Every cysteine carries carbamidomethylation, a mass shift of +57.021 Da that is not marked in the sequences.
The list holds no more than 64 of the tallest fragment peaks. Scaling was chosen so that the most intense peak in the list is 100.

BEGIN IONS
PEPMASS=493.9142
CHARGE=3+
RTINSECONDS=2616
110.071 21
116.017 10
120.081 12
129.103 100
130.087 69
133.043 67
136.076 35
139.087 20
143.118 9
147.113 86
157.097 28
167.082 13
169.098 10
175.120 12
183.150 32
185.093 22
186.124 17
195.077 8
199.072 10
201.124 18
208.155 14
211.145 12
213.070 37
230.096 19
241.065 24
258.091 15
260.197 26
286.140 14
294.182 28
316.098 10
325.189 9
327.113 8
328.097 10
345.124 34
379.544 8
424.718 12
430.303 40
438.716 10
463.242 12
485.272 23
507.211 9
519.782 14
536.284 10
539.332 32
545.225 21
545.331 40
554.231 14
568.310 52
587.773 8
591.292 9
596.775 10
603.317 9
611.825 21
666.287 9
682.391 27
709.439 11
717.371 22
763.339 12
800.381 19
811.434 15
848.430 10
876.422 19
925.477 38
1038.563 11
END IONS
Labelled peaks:
147.113 → y1 +K
260.197 → y2 +I
430.303 → y4 +GL
545.331 → y5 +N[Deamidated]
682.391 → y6 +H
811.434 → y7 +E
925.477 → y8 +N
463.242 → y8 2+
1038.563 → y9 +I
519.782 → y9 2+
568.310 → y10 2+ +P
611.825 → y11 2+ +S
258.091 → b2 +CP
345.124 → b3 +S
554.231 → b10 2+
129.103 → y1-H2O
130.087 → y1-NH3
603.317 → y11-NH3 2+
327.113 → b3-H2O
545.225 → b10-H2O 2+
133.043 → a1
230.096 → a2
157.097 → int(PS-CO)
167.082 → int(PS-H2O)
183.150 → int(PI-CO)
185.093 → int(PS)
211.145 → int(PI)
286.140 → int(N[Deamidated]GL)
325.189 → int(PIN)
591.292 → int(PINEH)
110.071 → immonium H
What it could be:
1. CPSPINEHN[Deamidated]GLIK (prob. 99%)
Molecular formula: C63H102N18O21S
Monoisotopic mass: 1478.7188 Da
Share of listed intensity explained: 64%
Bonds covered: 11 of 12
Protein match: Fibronectin type-III domain-containing protein 3A (FNDC3A, Q9Y2H6)
Position in protein: 211-223
Organism: Homo sapiens
Residues the ladder does not order: C1-P2

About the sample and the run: The specimen is from Homo sapiens. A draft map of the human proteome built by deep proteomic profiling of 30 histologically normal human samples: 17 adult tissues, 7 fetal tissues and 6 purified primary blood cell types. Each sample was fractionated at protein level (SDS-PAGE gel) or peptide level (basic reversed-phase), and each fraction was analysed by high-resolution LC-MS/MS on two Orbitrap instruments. Experimental condition: clinical group: histologically normal; time: adult; material: pancreas; extract: basic reversed-phase peptide fractionation; method: basic reversed-phase fractionation, LTQ Orbitrap Elite; fraction: 01. The sample was digested using trypsin. Peptide fragmentation: HCD.